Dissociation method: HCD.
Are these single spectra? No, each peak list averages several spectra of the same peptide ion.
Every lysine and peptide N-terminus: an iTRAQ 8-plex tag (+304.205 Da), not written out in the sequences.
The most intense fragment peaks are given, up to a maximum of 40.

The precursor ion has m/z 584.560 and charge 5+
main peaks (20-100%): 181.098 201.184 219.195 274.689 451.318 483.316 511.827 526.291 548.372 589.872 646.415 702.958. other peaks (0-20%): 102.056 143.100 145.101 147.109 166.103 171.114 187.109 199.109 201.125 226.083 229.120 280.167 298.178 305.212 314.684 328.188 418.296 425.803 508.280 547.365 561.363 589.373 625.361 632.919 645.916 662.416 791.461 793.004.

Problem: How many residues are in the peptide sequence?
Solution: It contains 19 residues.

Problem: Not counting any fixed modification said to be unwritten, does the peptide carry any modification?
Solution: Nope.

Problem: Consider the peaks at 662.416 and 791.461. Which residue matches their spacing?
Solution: They sit 129.045 apart, and that matches glutamate (E) (residue mass 129.043).

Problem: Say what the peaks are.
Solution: 451.318: y1; 548.372: y2; 274.689: y2++; 662.416: y3; 791.461: y4; 418.296: b1; 425.803: b2++; 483.316: b3++; 511.827: b4++; 561.363: b5++; 589.872: b6++; 646.415: b7++; 702.958: b8++; 793.004: b10-H2O++; 171.114: int. GL; 181.098: int. PT-H2O; 199.109: int. PT; 201.125: int. TV; 229.120: int. LD; 280.167: int. PTV-H2O; 298.178: int. PTV; 328.188: int. VLD; 526.291: int. PTVLD; 625.361: int. PTVLDV; 102.056: imm(E); 305.212: cleaved tag

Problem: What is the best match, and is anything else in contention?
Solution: LKDGVGLLPTVLDVVENPK
Conf.: 99%
Runners-up: none

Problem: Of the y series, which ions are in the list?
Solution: y1, y2, y3 and y4.